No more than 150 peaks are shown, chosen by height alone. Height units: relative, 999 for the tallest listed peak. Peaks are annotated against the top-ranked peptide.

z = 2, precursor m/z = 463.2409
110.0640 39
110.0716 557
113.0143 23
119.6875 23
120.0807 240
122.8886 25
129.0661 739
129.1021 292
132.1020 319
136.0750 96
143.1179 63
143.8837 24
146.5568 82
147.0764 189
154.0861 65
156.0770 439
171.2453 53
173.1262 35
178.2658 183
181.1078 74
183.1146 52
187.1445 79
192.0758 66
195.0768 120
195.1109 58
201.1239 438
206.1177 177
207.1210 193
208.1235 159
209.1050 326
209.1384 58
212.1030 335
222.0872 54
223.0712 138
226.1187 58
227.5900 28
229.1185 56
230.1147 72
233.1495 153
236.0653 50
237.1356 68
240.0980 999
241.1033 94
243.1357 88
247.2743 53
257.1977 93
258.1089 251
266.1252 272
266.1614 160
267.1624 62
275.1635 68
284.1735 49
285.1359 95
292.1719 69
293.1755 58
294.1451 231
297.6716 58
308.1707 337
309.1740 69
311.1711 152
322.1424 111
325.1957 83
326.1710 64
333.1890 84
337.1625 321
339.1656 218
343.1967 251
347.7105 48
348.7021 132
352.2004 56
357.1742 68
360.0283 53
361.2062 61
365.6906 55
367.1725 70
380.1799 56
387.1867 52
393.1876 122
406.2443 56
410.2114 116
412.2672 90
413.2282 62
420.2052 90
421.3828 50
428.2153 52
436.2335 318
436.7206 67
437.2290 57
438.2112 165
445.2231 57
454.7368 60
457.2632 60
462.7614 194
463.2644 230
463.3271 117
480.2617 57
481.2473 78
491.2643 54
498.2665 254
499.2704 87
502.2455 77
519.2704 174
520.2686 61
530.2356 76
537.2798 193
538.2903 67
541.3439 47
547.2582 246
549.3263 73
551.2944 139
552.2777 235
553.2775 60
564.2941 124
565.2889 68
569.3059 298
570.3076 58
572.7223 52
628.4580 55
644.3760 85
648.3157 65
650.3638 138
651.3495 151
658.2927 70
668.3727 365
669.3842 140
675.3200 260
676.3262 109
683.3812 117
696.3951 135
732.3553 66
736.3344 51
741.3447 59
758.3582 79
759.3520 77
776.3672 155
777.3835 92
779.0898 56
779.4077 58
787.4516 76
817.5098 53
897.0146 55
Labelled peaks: y1 (132.1020), y2 (233.1495), y3 (361.2062), y4 (498.2665), y5 (569.3059), y6 (668.3727), b2 (258.1089), b3 (357.1742), b4 (428.2153), y3-H2O (343.1967), y4-H2O (480.2617), y5-H2O (551.2944), y5-NH3 (552.2777), y6-H2O (650.3638), y6-NH3 (651.3495), y7-NH3 (779.4077), b2-H2O (240.0980), b3-H2O (339.1656), b5-H2O (547.2582), b6-H2O (675.3200), b7-H2O (776.3672), a2 (230.1147), int. VAH (308.1707), int. AHQ (337.1625), int. HQT (367.1725), int. QVAH (436.2335), int. AHQT (438.2112), imm(H) (110.0716), b2-H2O isotope (241.1033), int. VAH isotope (309.1740), y4 isotope (499.2704), y5-NH3 isotope (553.2775), y5 isotope (570.3076), b6-H2O isotope (676.3262)
Candidate sequences:
1) EQVAHQTI - 0.99
Chemical formula: C39H64N12O14
Calculated mass: 924.4665 Da
Precursor mass error: +0.8 ppm
Intensity explained: 38%
Bond coverage: 6 of 7
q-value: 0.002
Measured neutral mass: 924.467 Da

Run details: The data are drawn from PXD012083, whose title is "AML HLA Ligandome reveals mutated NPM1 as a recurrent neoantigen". Derived from Homo sapiens. Sample details: clinical group: acute myeloid leukemia; extract: HLA-bound peptides (immunoprecipitation). The analysis was done without digesting the sample with a protease. Frag. method: HCD.